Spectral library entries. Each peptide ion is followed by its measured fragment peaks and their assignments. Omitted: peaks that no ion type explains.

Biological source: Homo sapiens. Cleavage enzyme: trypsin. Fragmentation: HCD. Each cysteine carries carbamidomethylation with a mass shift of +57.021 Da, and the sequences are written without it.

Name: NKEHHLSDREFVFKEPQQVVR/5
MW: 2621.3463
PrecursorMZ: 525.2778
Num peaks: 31
101.071 41 imm(Q)
102.055 27 imm(E)
110.072 84 imm(H)
120.081 72 imm(F)
175.119 46 y1
226.118 27 b2-NH3
274.187 20 y2
323.657 14 b5++
355.203 19 y6-NH3++
363.716 77 y6++
372.188 13 b3
373.256 35 y3
501.316 56 y4
509.245 34 b4
521.872 71 p-NH3^5
522.073 100 p-NH3^5 13C
522.272 76 p-NH3^5 13C2
522.473 43 p-NH3^5 13C3
612.349 16 y5-NH3
621.993 29 y15+++
622.329 43 y15+++ 13C
629.374 22 y5
659.689 42 y16+++
705.377 16 y17+++
705.711 30 y17+++ 13C
726.426 80 y6
746.869 15 b12++
751.063 15 y18+++
751.394 28 y18+++ 13C
820.408 21 b13++
855.471 18 y7
Estimated confidence: high, 99%

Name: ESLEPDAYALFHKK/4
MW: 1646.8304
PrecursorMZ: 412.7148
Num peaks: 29
102.055 29 a1
110.072 20 imm(H)
120.081 87 imm(F)
129.102 59 y1-H2O
130.087 10 y1-NH3
136.076 100 imm(Y)
147.113 12 y1
189.087 6 a2
199.072 15 b2-H2O
217.082 10 b2
275.208 21 y2
280.171 10 y4++
284.124 11 PDA internal
306.146 10 AYA internal
312.156 40 b3-H2O
330.166 9 b3
336.714 10 y5++
372.232 32 y6++
397.218 7 y10+++
441.197 6 b4-H2O
453.764 28 y7++
459.208 14 b4
489.283 16 y8++
526.314 6 LFHK internal
546.797 8 y9++
559.335 43 y4
672.419 33 y5
743.456 41 y6
906.515 6 y7
Estimated confidence: high, 99%

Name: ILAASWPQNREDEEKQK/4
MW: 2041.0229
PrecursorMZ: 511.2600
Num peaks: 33
115.087 9 AA-CO internal
129.102 15 y1-H2O
130.086 3 y1-NH3
143.082 9 AA internal
147.113 5 y1
157.133 5 LA-CO internal
159.092 24 imm(W)
185.128 5 LA internal
199.180 50 a2
227.175 21 b2
230.113 5 AAS internal
246.123 10 SW-CO internal
256.108 2 SW-H2O internal
257.160 2 y2-H2O
258.145 5 y2-NH3
274.118 6 SW internal
275.171 5 y2
298.211 2 b3
403.264 4 y3
467.563 16 y11+++
532.307 2 y4
588.285 4 y9++
643.315 2 y10-H2O++
652.312 3 y10++
691.835 6 y11-H2O++
692.335 10 y11-NH3++
700.841 100 y11++
740.328 4 PQNRED internal
793.881 13 y12++
837.396 30 y13++
872.914 14 y14++
908.435 4 y15++
908.938 5 y15++ 13C
Estimated confidence: fairly high, 90%

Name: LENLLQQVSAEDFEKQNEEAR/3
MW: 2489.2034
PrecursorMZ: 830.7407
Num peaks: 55
175.118 25 y1
200.139 35 NL-CO internal
215.138 45 a2
226.082 10 EN-H2O internal
228.134 24 NL internal
242.148 13 LQ internal
243.133 56 b2
244.092 17 EN internal
246.155 24 y2
257.123 11 QQ internal
329.182 6 a3
339.165 19 b3-H2O
341.217 21 NLL internal
357.176 100 b3
370.209 13 LQQ internal
375.197 10 y3
442.265 32 a4
452.249 7 b4-H2O
453.232 8 b4-NH3
469.278 6 NLLQ internal
470.260 41 b4
504.241 7 y4
555.349 8 a5
566.319 6 b5-NH3
575.774 5 y9++
583.344 11 b5
618.281 19 y5
633.290 8 y10++
697.812 8 y11++
733.329 15 y12++
746.342 27 y6
776.845 58 y13++
825.071 5 p-NH3+++
826.380 44 y14++
874.437 30 y7
881.404 14 y15-H2O++
881.898 36 y15-NH3++
890.408 41 y15++
945.434 28 y16-H2O++
945.927 82 y16-NH3++
954.438 64 y16++
1002.468 8 y17-NH3++
1003.477 24 y8
1010.982 72 y17++
1067.527 13 y18++
1116.029 8 y19-NH3++
1124.543 27 y19++
1150.541 26 y9
1189.054 7 y20++
1248.555 6 y10-NH3
1265.571 16 y10
1394.606 19 y11
1465.659 15 y12
1552.686 40 y13
1651.750 18 y14
Estimated confidence: high, 99%